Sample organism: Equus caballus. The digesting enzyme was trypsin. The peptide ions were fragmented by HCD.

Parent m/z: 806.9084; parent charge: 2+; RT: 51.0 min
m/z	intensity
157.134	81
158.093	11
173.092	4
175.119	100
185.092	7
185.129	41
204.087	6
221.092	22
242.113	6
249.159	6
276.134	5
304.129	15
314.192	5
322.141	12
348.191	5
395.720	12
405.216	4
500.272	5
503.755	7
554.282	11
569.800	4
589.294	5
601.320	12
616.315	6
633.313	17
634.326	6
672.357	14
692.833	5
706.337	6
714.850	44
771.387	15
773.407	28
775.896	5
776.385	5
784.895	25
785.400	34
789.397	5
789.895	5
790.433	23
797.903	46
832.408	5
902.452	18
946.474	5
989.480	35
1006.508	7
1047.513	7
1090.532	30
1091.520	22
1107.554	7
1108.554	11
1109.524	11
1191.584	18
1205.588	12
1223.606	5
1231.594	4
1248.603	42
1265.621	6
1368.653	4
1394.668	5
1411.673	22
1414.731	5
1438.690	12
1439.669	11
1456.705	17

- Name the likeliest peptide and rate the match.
  ALYGTTSETATWRR (very strong)

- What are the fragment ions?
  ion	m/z
y1	175.12
y6	790.43
y8	1006.51
y8^2	503.76
y9	1107.55
y9^2	554.28
y11	1265.62
y11^2	633.31
y12^2	714.85
y13^2	771.39
b2	185.13
b3	348.19
b4	405.22
b13	1438.69
y1-NH3	158.09
y2-NH3	314.19
y3-NH3	500.27
y4-NH3	601.32
y5-NH3	672.36
y6-NH3	773.41
y7-NH3	902.45
y8-NH3	989.48
y9-NH3	1090.53
y10-NH3	1191.58
y11-NH3	1248.60
y12-NH3	1411.67
y12-NH3^2	706.34
b6-H2O	589.29
a2	157.13
parent-H2O^2	797.90
int TA	173.09
int YG	221.09
int YGT-H2O	304.13
int YGT	322.14

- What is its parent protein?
  Neprilysin (MME, F7B8E7), residues 397 to 410.